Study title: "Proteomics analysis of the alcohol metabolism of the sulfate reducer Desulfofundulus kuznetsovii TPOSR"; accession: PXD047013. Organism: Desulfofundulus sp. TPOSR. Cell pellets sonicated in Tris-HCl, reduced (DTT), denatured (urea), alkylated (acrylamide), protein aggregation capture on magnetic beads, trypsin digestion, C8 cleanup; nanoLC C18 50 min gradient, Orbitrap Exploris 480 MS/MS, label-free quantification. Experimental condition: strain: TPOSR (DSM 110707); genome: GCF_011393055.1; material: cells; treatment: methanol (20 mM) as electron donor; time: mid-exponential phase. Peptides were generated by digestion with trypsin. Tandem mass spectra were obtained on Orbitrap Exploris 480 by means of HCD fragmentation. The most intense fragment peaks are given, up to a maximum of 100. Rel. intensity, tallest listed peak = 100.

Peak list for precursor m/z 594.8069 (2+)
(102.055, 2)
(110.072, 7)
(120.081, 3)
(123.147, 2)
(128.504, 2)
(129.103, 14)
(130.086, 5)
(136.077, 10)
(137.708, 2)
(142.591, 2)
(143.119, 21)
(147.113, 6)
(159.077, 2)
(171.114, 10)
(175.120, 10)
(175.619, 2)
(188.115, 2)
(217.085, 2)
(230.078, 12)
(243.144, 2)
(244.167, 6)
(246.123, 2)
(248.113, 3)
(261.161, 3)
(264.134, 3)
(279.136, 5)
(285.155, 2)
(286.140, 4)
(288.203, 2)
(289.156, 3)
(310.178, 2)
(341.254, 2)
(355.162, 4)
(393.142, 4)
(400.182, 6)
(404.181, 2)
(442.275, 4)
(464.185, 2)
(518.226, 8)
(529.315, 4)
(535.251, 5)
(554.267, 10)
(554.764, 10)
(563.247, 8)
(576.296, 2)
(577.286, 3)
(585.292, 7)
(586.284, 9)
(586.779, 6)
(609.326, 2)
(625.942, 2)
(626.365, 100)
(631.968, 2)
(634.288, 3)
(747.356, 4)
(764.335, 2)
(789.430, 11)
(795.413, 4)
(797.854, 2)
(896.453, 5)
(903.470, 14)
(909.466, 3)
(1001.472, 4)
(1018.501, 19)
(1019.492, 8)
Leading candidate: AVDNYPSPVAR
Conf.: very strong, 99%
Modifications: none | Monoisotopic mass: 1187.5935 Da | Bond coverage: 7 of 10 | Protein match: Phenylalanine--tRNA ligase beta subunit (pheT, A0A1M6F6K9) | Position in protein: 401-411 | Stretches of unproven order: A1-V2, P8-A10
Peaks accounted for:
| m/z | ion |
|---|---|
| 136.077 | imm Y |
| 143.119 | a2+ |
| 171.114 | b2+ |
| 175.120 | y1+ |
| 230.078 | internal DN |
| 286.140 | b3+ |
| 393.142 | internal DNY |
| 400.182 | b4+ |
| 442.275 | y4+ |
| 529.315 | y5+ |
| 535.251 | a5+ |
| 563.247 | b5+ |
| 586.284 | precursor-NH3++ |
| 609.326 | y6-NH3+ |
| 626.365 | y6+ |
| 789.430 | y7+ |
| 903.470 | y8+ |
| 1001.472 | y9-NH3+ |
| 1018.501 | y9+ |